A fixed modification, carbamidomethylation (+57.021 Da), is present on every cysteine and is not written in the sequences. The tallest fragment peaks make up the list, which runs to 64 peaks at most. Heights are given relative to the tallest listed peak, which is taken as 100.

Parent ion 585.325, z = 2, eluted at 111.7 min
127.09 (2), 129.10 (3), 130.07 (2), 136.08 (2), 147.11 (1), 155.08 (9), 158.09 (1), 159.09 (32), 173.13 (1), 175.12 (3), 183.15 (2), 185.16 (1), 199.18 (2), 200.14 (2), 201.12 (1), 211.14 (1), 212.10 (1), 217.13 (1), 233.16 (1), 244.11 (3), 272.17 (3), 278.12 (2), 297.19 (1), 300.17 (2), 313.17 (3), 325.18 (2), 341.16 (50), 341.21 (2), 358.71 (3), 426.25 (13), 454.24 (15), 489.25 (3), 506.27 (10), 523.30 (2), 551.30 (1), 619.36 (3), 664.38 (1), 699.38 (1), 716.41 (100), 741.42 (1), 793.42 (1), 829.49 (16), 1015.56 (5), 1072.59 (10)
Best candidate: PGWLPLPSFR
Certainty: 99%
Elemental formula: C58H84N14O12 | Calculated mass: 1168.6393 Da | Cleavages seen: 7 of 9 | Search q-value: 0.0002 | Protein: Lanosterol 14-alpha demethylase (LOC100762189, G3GXG4) | Residues: 242-251 | Protein's organism: Cricetulus griseus | Peptide ends: one end was not made by the enzyme
Fragment annotation:
127.09	a2
155.08	b2
158.09	y1-NH3
159.09	imm(W)
175.12	y1
183.15	internal LP-CO
211.14	internal LP
244.11	internal GW
272.17	internal WL-CO
300.17	internal WL
313.17	a3
341.16	b3
358.71	y6++
426.25	a4
454.24	b4
489.25	y4-NH3
506.27	y4
523.30	a5
551.30	b5
619.36	y5
664.38	b6
699.38	y6-NH3
716.41	y6
829.49	y7
1015.56	y8
1072.59	y9

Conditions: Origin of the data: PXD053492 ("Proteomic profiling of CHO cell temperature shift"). Biological source: Cricetulus griseus. Experimental condition: strain: CHO-K1 (monoclonal antibody producing); material: cells; medium: SFM-II; treatment: 37 °C (no shift). The proteins were cleaved with trypsin. Run on Orbitrap Eclipse, fragmented with HCD.